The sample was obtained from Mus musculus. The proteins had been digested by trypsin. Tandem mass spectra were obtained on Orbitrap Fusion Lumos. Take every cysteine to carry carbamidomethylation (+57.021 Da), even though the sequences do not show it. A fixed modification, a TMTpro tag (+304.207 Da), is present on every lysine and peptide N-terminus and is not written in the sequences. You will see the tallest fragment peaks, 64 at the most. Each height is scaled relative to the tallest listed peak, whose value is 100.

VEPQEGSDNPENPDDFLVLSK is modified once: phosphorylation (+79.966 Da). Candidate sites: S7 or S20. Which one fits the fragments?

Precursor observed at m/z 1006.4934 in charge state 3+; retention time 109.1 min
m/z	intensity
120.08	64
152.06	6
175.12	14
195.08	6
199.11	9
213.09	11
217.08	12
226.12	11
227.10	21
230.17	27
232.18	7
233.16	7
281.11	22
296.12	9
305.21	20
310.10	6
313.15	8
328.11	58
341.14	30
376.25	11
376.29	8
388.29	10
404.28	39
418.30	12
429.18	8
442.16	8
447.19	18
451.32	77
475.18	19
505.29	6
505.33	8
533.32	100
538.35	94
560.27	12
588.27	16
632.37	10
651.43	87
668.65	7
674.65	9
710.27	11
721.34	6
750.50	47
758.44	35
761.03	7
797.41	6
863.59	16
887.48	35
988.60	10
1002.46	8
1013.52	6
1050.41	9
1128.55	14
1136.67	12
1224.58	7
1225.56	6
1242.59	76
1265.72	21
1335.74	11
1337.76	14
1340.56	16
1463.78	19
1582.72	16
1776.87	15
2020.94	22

A fit to y2 at 538.35, y3 at 651.43 and y4 at 750.50 is obtained with S7 and not with S20. The position is S7, as in VEPQEGS(+79.97)DNPENPDDFLVLSK.

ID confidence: 99%
Ion assignments: 120.08 imm(F); 199.11 EP-28 internal; 213.09 PD internal; 226.12 PQ internal; 227.10 EP internal; 305.21 intact tag; 328.11 PDD internal; 341.14 NPE internal; 376.29 a1; 404.28 b1; 442.16 NPDD internal; 451.32 y1; 475.18 PDDF internal; 505.33 a2; 533.32 b2; 538.35 y2; 588.27 PDDFL internal; 651.43 y3; 750.50 y4; 758.44 b4; 863.59 y5; 887.48 b5; 1013.52 b7-98; 1128.55 b8-98; 1242.59 b9-98; 1337.76 y9; 1340.56 b9; 1582.72 b12-98